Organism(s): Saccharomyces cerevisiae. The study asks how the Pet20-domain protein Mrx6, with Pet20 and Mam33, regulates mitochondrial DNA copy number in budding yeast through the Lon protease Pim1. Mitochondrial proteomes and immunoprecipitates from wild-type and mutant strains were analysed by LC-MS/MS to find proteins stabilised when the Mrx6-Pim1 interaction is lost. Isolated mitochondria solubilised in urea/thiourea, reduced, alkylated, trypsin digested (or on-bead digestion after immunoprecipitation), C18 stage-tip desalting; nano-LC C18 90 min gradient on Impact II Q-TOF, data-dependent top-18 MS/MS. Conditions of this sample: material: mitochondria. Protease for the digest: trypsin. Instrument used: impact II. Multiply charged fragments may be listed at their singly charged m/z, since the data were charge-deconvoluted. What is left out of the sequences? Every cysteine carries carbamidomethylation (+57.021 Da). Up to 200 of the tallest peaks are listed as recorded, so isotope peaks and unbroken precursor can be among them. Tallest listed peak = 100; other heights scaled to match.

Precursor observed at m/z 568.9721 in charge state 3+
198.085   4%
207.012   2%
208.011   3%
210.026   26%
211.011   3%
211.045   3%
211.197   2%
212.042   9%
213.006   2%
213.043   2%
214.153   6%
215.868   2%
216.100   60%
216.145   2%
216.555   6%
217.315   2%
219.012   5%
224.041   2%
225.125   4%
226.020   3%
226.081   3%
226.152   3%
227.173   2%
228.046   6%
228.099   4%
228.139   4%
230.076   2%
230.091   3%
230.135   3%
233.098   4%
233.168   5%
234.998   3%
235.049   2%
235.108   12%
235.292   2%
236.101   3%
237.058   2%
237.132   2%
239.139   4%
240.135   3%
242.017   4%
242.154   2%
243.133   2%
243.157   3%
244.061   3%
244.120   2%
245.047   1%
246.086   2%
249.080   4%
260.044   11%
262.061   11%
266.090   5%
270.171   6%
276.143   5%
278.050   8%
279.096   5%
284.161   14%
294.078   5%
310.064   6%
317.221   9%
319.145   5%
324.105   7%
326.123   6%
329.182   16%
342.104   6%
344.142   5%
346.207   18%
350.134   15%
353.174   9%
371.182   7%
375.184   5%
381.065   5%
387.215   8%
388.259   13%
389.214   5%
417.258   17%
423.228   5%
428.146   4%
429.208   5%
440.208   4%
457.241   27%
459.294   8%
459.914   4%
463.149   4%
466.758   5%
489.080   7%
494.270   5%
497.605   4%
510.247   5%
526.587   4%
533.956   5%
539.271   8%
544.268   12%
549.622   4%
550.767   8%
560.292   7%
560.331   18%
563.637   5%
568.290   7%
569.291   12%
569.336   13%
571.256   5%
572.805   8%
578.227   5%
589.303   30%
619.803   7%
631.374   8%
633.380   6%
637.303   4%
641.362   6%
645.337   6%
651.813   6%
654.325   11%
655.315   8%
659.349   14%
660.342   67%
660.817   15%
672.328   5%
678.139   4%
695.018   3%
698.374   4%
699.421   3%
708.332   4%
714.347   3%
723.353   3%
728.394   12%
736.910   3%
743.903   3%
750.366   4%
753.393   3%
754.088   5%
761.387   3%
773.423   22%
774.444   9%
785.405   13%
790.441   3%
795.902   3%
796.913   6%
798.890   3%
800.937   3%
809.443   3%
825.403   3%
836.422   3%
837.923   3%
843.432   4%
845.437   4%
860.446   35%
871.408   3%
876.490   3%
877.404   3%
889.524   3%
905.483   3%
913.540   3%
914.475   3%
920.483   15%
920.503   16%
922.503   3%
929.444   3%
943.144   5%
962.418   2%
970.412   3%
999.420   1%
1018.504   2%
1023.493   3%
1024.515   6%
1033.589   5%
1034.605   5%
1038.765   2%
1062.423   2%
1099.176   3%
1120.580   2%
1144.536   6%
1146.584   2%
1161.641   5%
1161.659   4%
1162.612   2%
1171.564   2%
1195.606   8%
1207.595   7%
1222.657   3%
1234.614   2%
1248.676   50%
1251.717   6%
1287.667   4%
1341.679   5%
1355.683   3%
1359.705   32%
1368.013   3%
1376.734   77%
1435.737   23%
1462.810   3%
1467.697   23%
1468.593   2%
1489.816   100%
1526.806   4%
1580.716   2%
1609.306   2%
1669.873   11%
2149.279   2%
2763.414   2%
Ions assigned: 417.258 y3 +NRK; 589.303 y5 +GD; 660.342 y6 +A; 773.423 y7 +L; 387.215 y7^2; 920.503 y8 +F; 1033.589 y9 +L; 1161.641 y10 +Q; 1248.676 y11 +S; 1376.734 y12 +Q; 1489.816 y13 +I; 809.443 y14^2 +Q; 216.100 b2 +SQ; 329.182 b3 +I; 457.241 b4 +Q; 544.268 b5 +S; 672.328 b6 +Q; 785.405 b7 +L; 572.805 y10-17^2; 1359.705 y12-17; 736.910 y13-17^2; 800.937 y14-17^2; 198.085 b2-18; 440.208 b4-17; 654.325 b6-18; 655.315 b6-17; 914.475 b8-18; 230.076 internal-DN
Peptide candidates:
  SQIQSQLFLAGDNRK, 99%
Chemical formula: C73H121N23O24
Theoretical neutral mass: 1703.8955 Da
Mass error: -0.6 ppm
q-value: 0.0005
Protein match: Large ribosomal subunit protein bL17m (MRPL8, P22353)
Residues whose order the peaks leave open: G11-D12, N13-K15